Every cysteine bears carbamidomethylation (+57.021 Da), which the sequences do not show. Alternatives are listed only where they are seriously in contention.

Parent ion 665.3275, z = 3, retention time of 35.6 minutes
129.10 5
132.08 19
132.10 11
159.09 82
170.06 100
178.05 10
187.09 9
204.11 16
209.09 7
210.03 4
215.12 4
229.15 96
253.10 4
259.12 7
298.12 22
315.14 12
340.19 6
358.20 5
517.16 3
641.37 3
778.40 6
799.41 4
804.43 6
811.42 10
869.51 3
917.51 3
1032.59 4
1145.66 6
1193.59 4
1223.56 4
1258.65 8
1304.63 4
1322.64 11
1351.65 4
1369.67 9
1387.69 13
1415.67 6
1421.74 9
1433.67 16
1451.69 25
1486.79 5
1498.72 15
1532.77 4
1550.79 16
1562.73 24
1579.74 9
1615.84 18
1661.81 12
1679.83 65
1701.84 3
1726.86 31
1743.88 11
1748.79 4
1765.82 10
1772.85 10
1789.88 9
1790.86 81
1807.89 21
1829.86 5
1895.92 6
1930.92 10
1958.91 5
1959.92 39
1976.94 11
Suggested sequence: WQEEM[Oxidation]ELYRQKVEPL (confidence 99%)
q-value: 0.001
Protein: Apolipoprotein A-I (APOA1, P02647)
Protein's organism: Homo sapiens
Precursor neutral mass: 1992.961 Da
Order taken from the database: M5-E6, R9-V12
Peak identities:
132.10	y1
159.09	imm W
229.15	y2
298.12	b2-NH3
315.14	b2
340.19	y3-H2O
358.20	y3
869.51	y7
1032.59	y8
1145.66	y9
1421.74	y11
1486.79	y12-CH4SO
1532.77	y12-H2O
1550.79	y12
1615.84	y13-CH4SO
1661.81	y13-H2O
1679.83	y13
1743.88	y14-CH4SO
1748.79	b13-NH3
1765.82	b13
1789.88	y14-H2O
1790.86	y14-NH3
1807.89	y14

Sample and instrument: The origin of the sample is Homo sapiens. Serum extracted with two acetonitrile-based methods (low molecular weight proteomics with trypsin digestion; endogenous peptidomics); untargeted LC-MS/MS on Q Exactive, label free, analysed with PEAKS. Recorded for this sample: material: serum. The peptides went into the measurement without being digested by a protease. For these measurements the instrument was Q Exactive.